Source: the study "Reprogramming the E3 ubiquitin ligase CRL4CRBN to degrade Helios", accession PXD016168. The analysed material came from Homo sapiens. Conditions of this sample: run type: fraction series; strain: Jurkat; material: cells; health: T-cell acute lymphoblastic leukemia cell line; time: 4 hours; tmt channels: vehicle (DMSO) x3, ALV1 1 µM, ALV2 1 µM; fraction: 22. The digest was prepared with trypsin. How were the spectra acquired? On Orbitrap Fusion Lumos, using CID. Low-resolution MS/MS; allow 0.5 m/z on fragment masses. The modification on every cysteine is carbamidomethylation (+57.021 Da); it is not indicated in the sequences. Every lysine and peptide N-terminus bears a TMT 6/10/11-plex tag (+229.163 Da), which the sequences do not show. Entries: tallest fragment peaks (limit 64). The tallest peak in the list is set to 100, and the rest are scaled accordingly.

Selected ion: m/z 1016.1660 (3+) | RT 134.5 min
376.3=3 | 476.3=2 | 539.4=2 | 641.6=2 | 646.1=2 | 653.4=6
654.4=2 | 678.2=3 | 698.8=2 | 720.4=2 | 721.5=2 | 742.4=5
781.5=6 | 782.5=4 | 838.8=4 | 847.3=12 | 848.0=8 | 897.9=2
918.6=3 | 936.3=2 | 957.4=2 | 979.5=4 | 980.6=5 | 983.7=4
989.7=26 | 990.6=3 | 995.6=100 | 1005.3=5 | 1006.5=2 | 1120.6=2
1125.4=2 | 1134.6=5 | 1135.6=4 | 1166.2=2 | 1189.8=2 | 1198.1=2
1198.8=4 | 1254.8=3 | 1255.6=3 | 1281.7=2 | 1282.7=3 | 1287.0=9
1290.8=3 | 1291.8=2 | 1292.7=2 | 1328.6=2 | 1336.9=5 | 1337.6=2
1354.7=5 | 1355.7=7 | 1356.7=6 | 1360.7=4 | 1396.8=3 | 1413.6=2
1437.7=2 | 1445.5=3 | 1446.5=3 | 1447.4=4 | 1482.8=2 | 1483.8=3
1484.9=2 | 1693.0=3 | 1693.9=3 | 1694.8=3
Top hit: VM[Oxidation]PFSTACNTPLSNFESHQNYK
ID confidence: 99%
Modifications: oxidation on M2 | Molecular formula: C128[13C]8H206N32[15N]2O41S2 | Explained intensity: 21% | Protein match: Isoleucine--tRNA ligase, cytoplasmic (IARS1, P41252) | Residues: 178-199
Explained peaks: 376.3 y1; 539.4 y2; 653.4 y3; 781.5 y4; 918.6 y5; 1134.6 y7; 1281.7 y8; 1482.8 y10; 1693.0 y12; 847.3 y12^2; 1120.6 y17^2; 476.3 b2; 720.4 b4; 979.5 b7; 1354.7 b10; 1254.8 b20^2; 654.4 y3 M+1; 1135.6 y7 M+1; 1693.9 y12 M+1